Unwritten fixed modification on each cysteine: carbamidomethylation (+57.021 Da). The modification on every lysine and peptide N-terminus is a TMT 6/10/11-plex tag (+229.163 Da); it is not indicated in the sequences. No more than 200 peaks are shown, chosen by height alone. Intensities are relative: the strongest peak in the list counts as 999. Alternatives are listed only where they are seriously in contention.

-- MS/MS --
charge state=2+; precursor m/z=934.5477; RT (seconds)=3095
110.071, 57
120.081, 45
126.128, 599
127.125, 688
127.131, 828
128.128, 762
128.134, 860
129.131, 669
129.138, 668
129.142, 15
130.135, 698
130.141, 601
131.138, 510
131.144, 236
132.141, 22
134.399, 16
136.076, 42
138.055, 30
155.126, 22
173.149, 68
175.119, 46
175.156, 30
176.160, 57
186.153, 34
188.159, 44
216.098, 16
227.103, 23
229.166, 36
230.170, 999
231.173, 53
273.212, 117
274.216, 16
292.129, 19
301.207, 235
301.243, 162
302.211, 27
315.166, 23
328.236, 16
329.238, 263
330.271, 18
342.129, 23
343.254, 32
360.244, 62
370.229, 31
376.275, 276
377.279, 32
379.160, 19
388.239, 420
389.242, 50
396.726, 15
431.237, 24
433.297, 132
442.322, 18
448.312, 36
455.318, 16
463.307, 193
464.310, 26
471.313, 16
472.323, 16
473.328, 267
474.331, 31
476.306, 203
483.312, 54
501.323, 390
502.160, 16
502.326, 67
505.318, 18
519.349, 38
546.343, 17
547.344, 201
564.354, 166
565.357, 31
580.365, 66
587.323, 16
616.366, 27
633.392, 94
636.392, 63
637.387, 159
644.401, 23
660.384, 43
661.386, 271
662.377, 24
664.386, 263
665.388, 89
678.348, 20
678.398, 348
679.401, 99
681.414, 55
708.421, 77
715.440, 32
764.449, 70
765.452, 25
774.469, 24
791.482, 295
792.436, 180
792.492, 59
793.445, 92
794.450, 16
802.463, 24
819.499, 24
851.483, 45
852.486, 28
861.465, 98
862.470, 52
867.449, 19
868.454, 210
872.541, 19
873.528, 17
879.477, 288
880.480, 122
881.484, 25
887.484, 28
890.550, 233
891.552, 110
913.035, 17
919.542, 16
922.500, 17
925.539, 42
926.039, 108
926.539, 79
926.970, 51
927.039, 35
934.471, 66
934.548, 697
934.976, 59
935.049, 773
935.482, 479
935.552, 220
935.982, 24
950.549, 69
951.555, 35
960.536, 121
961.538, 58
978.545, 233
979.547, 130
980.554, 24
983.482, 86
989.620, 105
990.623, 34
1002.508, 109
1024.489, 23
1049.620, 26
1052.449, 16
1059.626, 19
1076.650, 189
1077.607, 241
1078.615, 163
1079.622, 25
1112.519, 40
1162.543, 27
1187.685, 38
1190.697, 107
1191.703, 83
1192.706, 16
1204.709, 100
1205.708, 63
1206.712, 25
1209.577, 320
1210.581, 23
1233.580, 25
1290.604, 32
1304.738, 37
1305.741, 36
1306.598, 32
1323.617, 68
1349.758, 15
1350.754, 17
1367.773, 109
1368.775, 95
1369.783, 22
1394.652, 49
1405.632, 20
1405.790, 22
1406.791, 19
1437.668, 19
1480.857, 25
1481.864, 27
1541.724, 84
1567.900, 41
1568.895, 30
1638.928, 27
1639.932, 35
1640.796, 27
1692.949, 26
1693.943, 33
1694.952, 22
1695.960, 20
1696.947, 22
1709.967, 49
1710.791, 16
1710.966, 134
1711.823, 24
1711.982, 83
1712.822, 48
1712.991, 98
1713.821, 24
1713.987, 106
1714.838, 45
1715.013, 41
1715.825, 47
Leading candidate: ASIYQSVVINTSK, firm
Precursor mass error: -0.6 ppm | Share of listed intensity explained: 75% | Backbone bonds with an ion: 12 of 12 | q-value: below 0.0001 | Protein: Flavin-containing monooxygenase 5 (Fmo5, P97872) | Protein's organism: Mus musculus | Precursor neutral mass: 1867.081 Da
Assignments: 376.275 y_1 +K, 463.307 y_2 +S, 564.354 y_3 +T, 678.398 y_4 +N, 791.482 y_5 +I, 890.550 y_6 +V, 989.620 y_7 +V, 1076.650 y_8 +S, 1204.709 y_9 +Q, 1367.773 y_10 +Y, 1480.857 y_11 +I, 1567.900 y_12 +S, 301.207 b_1 +A, 388.239 b_2 +S, 501.323 b_3 +I, 664.386 b_4 +Y, 879.477 b_6 +QS, 978.545 b_7 +V, 1077.607 b_8 +V, 1190.697 b_9 +I, 1304.738 b_10 +N, 1405.790 b_11 +T, 546.343 y_3-H2O, 660.384 y_4-H2O, 872.541 y_6-H2O, 873.528 y_6-NH3, 1059.626 y_8-NH3, 1187.685 y_9-NH3, 1349.758 y_10-H2O, 1350.754 y_10-NH3, 370.229 b_2-H2O, 483.312 b_3-H2O, 861.465 b_6-H2O, 960.536 b_7-H2O, 273.212 a_1, 360.244 a_2, 473.328 a_3, 636.392 a_4, 851.483 a_6, 950.549 a_7, 1049.620 a_8, 925.539 parent-H2O++, 926.039 parent-NH3++, 934.548 parent++, 216.098 QS internal, 292.129 YQ internal, 315.166 QSV internal, 379.160 YQS internal, 136.076 imm Y, 230.170 intact tag, 126.128 tag reporter, 127.125 tag reporter, 127.131 tag reporter, 128.128 tag reporter, 128.134 tag reporter, 129.131 tag reporter, 129.138 tag reporter, 129.142 tag reporter, 130.135 tag reporter, 130.141 tag reporter, 131.138 tag reporter, 131.144 tag reporter, 132.141 tag reporter isotope, 231.173 intact tag isotope, 274.216 a_1 isotope, 302.211 b_1 isotope, 377.279 y_1 isotope, 389.242 b_2 isotope, 464.310 y_2 isotope, 474.331 a_3 isotope, 502.326 b_3 isotope, 565.357 y_3 isotope, 665.388 b_4 isotope, 679.401 y_4 isotope, 792.492 y_5 isotope, 852.486 a_6 isotope, 862.470 b_6-H2O isotope, 880.480 b_6 isotope, 881.484 b_6 2nd isotope, 891.552 y_6 isotope, 926.539 parent-NH3++ isotope, 927.039 parent-NH3++ 2nd isotope, 935.049 parent++ isotope, 935.552 parent++ 2nd isotope, 951.555 a_7 isotope, 961.538 b_7-H2O isotope, 979.547 b_7 isotope, 980.554 b_7 2nd isotope, 990.623 y_7 isotope, 1078.615 b_8 isotope, 1079.622 b_8 2nd isotope, 1191.703 b_9 isotope, 1192.706 b_9 2nd isotope, 1205.708 y_9 isotope, 1206.712 y_9 2nd isotope, 1305.741 b_10 isotope, 1368.775 y_10 isotope, 1369.783 y_10 2nd isotope, 1406.791 b_11 isotope, 1481.864 y_11 isotope, 1568.895 y_12 isotope
Looks chimeric with: VFANPEDCAGFGK, 2+, precursor 935.48. Ions: 433.297 y_2, 476.306 b_2, 547.344 b_3, 580.365 y_3, 637.387 y_4, 661.386 b_4, 708.421 y_5, 868.454 y_6, 887.484 b_6, 983.482 y_7, 1002.508 b_7, 1112.519 y_8, 1162.543 b_8, 1209.577 y_9, 1233.580 b_9, 1290.604 b_10, 1323.617 y_10, 1394.652 y_11, 1437.668 b_11, 1541.724 y_12

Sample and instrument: The biological material was derived from Mus musculus. Sample details: strain: C57BL/6N; sex: male and female mixed in TMT set. The sample was digested using trypsin. Which instrument and fragmentation? Orbitrap Exploris 240 and HCD.